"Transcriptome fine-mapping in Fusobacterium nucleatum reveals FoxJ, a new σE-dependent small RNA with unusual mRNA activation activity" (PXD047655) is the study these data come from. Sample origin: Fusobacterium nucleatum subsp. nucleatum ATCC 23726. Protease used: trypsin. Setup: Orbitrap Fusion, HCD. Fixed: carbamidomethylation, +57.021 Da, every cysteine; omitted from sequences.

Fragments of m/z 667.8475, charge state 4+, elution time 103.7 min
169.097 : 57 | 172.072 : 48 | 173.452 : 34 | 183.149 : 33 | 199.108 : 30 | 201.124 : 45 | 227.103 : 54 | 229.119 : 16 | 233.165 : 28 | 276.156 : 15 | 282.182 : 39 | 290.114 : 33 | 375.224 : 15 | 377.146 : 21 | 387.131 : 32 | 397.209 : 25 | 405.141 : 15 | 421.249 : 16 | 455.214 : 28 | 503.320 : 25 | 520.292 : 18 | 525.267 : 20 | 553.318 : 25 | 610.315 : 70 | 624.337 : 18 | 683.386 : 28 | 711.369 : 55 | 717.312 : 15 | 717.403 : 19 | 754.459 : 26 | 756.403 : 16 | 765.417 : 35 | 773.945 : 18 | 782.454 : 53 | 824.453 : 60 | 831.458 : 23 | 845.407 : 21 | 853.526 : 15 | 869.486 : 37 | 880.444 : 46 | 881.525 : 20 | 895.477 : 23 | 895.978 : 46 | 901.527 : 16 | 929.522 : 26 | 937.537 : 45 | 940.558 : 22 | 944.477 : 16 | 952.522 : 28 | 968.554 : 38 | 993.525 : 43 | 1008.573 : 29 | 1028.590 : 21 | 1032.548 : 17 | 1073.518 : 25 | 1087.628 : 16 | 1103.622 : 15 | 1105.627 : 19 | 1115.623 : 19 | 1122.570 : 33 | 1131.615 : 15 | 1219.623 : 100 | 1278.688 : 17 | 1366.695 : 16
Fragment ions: 276.156 = y2; 375.224 = y3; 503.320 = y4; 765.417 = y6; 880.444 = y7; 993.525 = y8; 1122.570 = y9; 1219.623 = y10; 610.315 = y10^2; 1366.695 = y11; 172.072 = b2; 405.141 = b4-NH3; 455.214 = int PEID; 717.312 = int PEIDFD
Sequence: GNYSVGLRDQLVFPEIDFDKVEK
P(correct): 90%
Modifications: none
Error: +2.4 ppm
Share of listed intensity explained: 27%
Bond coverage: 10 of 22
Protein match: Large ribosomal subunit protein uL5 (rplE, Q8RIG8)
Position in protein: 130-152
Organism: Fusobacterium nucleatum
Residues the ladder does not order: G1-N2, Y3-V12, F18-D19, E22-K23